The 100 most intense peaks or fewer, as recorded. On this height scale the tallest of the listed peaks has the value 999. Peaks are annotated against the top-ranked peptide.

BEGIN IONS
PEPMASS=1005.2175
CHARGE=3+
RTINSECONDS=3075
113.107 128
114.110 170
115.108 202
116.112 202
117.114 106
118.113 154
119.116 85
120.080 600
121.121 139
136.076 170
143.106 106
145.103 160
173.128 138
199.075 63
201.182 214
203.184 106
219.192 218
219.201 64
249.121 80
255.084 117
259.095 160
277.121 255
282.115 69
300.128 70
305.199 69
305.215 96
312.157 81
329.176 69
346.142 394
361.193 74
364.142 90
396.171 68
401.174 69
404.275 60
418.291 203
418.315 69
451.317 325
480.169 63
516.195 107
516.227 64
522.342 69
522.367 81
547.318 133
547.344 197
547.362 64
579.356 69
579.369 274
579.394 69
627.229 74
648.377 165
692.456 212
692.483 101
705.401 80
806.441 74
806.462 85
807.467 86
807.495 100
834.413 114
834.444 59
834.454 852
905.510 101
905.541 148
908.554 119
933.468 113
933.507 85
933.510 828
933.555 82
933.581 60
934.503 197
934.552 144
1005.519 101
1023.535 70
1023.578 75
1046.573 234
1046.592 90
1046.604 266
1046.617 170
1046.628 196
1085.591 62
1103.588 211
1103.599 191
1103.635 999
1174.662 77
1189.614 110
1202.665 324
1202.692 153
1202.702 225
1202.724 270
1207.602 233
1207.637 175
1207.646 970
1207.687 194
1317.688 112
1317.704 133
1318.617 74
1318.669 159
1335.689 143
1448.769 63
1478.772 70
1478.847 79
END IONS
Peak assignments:
451.317	y1 +K(itraq8)
579.369	y3 +GA
692.456	y4 +L
807.495	y5 +D
1023.578	y7 +DT
1207.646	y9 +PS
1335.689	y10 +Q
1448.769	y11 +I
418.291	b1 +(itraq8)-L
547.344	b2 +E
648.377	b3 +T
705.401	b4 +G
834.454	b5 +E
933.510	b6 +V
1046.604	b7 +I
1103.635	b8 +G
1202.692	b9 +V
1478.772	b11 +FE
1189.614	y9-H2O
1317.688	y10-H2O
1318.669	y10-NH3
1085.591	b8-H2O
516.195	PSDTD internal
113.107	reporter ion
114.110	reporter ion
115.108	reporter ion
116.112	reporter ion
117.114	reporter ion
118.113	reporter ion
119.116	reporter ion
121.121	reporter ion
First choice: (itraq8)-LETGEVIGVFESIQPSDTDLGAK(itraq8) (99%)
Modified residues: an iTRAQ 8-plex tag on the N-terminus and an iTRAQ 8-plex tag on K23; Chemical formula: C119[13C]14H217N31[15N]2O45; Theoretical neutral mass: 3012.6117 Da; Precursor error: +6.3 ppm; Share of listed intensity explained: 46%; Species: Arachis hypogaea; Neutral mass: 3012.631 Da

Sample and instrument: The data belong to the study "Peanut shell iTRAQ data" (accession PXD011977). The sample was taken from Arachis hypogaea. The sample: run type: fraction series; material: shell; extract: high-pH reversed-phase peptide fraction; itraq channels: mixed treatment conditions. Digestion was done with trypsin. Instrument = TripleTOF 5600.